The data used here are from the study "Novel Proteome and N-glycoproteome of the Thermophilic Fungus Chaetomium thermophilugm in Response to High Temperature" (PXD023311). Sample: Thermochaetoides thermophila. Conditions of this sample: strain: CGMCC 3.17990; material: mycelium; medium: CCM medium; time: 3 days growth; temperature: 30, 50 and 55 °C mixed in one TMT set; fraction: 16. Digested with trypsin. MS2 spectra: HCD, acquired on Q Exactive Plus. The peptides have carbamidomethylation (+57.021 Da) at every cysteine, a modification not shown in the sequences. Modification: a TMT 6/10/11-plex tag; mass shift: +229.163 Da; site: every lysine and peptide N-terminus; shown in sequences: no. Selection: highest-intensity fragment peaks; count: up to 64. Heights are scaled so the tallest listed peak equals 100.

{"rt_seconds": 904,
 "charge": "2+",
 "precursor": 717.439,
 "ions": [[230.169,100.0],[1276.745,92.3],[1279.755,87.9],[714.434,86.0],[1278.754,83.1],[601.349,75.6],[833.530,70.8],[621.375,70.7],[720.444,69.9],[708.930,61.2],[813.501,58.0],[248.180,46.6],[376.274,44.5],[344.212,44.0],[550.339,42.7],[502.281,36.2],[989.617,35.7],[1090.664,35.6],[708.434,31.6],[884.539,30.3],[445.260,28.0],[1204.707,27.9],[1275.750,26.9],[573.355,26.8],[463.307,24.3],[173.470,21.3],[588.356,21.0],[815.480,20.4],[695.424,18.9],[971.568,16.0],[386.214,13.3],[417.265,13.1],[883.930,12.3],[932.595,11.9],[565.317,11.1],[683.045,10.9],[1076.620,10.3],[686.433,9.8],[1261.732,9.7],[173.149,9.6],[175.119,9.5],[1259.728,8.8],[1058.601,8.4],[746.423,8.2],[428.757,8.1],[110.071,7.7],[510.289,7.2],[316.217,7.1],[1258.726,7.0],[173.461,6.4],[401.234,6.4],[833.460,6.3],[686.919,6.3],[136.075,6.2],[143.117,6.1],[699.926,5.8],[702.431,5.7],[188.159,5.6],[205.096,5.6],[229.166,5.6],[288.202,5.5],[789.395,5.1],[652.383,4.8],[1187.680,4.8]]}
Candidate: NTGVIVASSK, 0.99
Chemical formula: C57[13C]8H114N14[15N]2O19
Calculated monoisotopic mass: 1432.8655 Da
Intensity explained: 61%
Cleavages seen: 9 of 9
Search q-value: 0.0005
Organism: Chaetomium thermophilum
Labelled peaks: 230.169 is intact tag, 316.217 is a1+, 344.212 is b1+, 376.274 is y1+, 417.265 is y6++, 445.260 is b2+, 463.307 is y2+, 502.281 is b3+, 550.339 is y3+, 573.355 is a4+, 601.349 is b4+, 621.375 is y4+, 686.433 is a5+, 702.431 is y5-H2O+, 708.434 is precursor-H2O++, 708.930 is precursor-NH3++, 714.434 is b5+, 720.444 is y5+, 813.501 is b6+, 833.530 is y6+, 884.539 is b7+, 932.595 is y7+, 971.568 is b8+, 989.617 is y8+, 1058.601 is b9+, 1090.664 is y9+